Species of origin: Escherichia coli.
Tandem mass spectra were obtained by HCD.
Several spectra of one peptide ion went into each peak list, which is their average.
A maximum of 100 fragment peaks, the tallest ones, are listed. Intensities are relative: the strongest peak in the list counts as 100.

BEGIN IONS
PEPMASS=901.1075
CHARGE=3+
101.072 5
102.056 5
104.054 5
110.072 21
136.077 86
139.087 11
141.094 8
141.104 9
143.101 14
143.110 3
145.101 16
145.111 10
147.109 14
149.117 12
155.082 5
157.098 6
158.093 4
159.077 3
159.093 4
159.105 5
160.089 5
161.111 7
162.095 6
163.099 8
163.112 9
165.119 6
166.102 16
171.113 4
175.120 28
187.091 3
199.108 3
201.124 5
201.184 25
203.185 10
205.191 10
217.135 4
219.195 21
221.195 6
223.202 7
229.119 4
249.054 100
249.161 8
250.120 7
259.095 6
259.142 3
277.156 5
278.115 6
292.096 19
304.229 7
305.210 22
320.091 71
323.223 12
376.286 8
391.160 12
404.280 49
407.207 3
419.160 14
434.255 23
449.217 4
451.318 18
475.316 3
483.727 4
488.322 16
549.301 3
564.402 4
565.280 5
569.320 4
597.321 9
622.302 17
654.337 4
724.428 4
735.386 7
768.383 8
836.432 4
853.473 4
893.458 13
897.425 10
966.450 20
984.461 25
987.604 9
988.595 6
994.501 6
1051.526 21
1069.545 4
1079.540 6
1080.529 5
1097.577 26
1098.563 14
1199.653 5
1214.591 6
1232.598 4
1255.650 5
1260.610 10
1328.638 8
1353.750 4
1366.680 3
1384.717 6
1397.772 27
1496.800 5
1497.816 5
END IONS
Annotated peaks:
ion	m/z
y1 +R	175.120
y3 +MT	407.207
y5 +GT	565.280
y6 +G	622.302
y7 +L	735.386
y8 +T	836.432
y9 +G	893.458
y10 +T	994.501
y11 +G	1051.526
y12 +Y	1214.591
y13 +N	1328.638
b1 +(+304.21)-E	434.255
b2 +Y	597.321
b3 +G	654.337
b4 +N	768.383
b5 +E	897.425
b6 +S	984.461
b8 +IY	1260.610
y1-NH3	158.093
y2-NH3	259.142
b6-H2O	966.450
b7-H2O	1079.540
b7-NH3	1080.529
a2	569.320
internal GTMT	391.160
immonium E	102.056
immonium M	104.054
immonium Y	136.077
cleaved tag	305.210
Proposed peptides: {"(+304.21)-EYGNESIYLNYGTGTLGGTMTR": 0.99}
Molecular formula: C110[13C]7H181N30[15N]O40S | Cleavages seen: 18 of 21 | Species: Escherichia coli